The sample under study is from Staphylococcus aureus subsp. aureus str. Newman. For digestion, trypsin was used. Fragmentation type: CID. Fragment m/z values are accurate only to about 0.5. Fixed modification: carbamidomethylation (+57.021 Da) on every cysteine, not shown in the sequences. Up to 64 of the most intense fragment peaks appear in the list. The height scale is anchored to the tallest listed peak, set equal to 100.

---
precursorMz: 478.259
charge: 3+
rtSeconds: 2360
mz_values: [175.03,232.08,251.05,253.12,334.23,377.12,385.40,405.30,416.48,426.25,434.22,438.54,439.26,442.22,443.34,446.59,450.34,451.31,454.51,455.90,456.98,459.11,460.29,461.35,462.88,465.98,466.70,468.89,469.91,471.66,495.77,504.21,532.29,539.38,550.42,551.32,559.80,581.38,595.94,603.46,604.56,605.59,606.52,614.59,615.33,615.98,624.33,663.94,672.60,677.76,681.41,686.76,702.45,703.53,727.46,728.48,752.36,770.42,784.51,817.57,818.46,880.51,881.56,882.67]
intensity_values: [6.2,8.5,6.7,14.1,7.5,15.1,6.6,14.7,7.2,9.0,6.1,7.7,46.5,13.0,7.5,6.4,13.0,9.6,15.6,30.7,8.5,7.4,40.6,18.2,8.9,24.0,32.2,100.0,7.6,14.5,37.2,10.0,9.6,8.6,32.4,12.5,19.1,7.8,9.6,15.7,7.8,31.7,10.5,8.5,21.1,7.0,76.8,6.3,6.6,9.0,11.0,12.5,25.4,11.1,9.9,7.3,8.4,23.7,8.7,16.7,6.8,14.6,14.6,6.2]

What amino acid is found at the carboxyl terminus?
K (lysine).

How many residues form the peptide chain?
The peptide is 13 residues long.

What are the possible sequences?
- ANEQLGNHIITSK(+8) | very high

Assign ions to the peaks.
439.26	y8 2+
495.77	y9 2+
559.80	y10 2+
624.33	y11 2+
681.41	y12 2+
727.46	b7
426.25	b4-NH3

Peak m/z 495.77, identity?
The ion observed at m/z 495.77 is y9 2+. It represents the last 9 residues (LGNHIITSK), charge 2+.

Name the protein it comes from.
cysteine desulfurase (NWMN_1524, A0A0H3KD37), residues 84 to 96.

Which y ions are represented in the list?
y8, y9, y10, y11 and y12.